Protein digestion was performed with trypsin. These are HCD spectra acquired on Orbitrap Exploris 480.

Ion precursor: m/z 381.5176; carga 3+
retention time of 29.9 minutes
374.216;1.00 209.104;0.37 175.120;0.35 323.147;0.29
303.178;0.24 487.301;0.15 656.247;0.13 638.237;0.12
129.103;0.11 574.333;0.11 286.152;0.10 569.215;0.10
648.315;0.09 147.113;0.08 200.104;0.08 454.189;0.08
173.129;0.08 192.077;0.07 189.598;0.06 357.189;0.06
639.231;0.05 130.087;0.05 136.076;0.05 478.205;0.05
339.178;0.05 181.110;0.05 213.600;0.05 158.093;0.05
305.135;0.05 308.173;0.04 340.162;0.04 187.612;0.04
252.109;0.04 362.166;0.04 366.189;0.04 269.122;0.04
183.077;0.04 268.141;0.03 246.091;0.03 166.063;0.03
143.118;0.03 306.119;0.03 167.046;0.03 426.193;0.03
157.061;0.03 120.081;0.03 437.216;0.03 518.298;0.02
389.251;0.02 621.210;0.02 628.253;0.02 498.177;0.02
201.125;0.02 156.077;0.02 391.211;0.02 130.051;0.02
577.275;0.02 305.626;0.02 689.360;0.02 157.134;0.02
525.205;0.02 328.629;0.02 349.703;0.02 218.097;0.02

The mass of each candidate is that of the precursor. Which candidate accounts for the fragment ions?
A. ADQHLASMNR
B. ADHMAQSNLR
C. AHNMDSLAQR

It is C, AHNMDSLAQR.

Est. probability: 0.99
Fragment matches: y1 at 175.120; y2 at 303.178; y3 at 374.216; y3(2+) at 187.612; y4 at 487.301; y5 at 574.333; y6 at 689.360; b2 at 209.104; b3 at 323.147; b4 at 454.189; b5 at 569.215; b6 at 656.247; b6(2+) at 328.629; y1-NH3 at 158.093; y2-NH3 at 286.152; y3-NH3 at 357.189; b3-H2O at 305.135; b3-NH3 at 306.119; b6-H2O at 638.237; a2 at 181.110; a4 at 426.193; a6 at 628.253; internal SL-CO at 173.129; internal AQ at 200.104; internal SL at 201.125; internal NM-CO at 218.097; internal NM at 246.091; internal HN at 252.109; internal HNMD at 498.177